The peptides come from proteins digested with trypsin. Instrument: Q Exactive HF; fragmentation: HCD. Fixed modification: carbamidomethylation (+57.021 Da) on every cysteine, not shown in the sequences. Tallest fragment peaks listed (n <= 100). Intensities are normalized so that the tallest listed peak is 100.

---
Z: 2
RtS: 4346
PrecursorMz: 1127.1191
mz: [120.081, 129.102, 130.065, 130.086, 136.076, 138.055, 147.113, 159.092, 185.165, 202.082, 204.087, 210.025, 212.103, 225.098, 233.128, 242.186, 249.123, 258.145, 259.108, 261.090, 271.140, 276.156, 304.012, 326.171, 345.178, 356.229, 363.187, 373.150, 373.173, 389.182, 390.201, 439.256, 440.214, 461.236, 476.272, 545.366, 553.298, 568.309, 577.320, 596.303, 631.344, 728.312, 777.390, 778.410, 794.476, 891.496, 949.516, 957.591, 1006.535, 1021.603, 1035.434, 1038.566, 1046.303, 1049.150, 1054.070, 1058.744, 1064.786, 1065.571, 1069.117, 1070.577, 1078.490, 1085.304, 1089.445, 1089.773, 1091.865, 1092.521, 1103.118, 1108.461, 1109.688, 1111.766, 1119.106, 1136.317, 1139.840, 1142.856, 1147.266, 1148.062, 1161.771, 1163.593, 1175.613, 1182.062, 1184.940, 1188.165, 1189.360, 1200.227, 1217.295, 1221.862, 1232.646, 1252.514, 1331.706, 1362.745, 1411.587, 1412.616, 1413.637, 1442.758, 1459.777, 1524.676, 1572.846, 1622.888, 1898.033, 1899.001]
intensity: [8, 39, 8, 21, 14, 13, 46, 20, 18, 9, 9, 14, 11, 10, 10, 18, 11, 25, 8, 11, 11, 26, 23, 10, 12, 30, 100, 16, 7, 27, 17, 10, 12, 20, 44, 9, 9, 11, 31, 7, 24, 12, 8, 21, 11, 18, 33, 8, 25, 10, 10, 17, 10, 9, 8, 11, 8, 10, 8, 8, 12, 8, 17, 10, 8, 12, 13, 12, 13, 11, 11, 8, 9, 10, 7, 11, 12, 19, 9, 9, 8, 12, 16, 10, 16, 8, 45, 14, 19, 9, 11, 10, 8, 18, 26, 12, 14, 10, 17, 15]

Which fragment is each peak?
120.081  F immonium
129.102  y1-H2O
130.086  y1-NH3
147.113  y1
242.186  b2
258.145  y2-H2O
276.156  y2
326.171  internal PDL
356.229  b3
373.173  y3-NH3
390.201  y3
439.256  internal PDLI
440.214  internal NPDL
461.236  y4
568.309  b5
631.344  y6
778.410  y7
794.476  b7
891.496  y8
949.516  y17^2
1006.535  y18^2
1021.603  b9
1038.566  y9
1054.070  b19^2
1070.577  y19^2
1175.613  y10
1232.646  y11
1331.706  y12
1362.745  b12
1442.758  y13-NH3
1459.777  y13
1572.846  y14
1622.888  b14
1898.033  y17

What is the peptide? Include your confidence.
LKNPDLIQVGHFLFGLANEK (probable, 90%)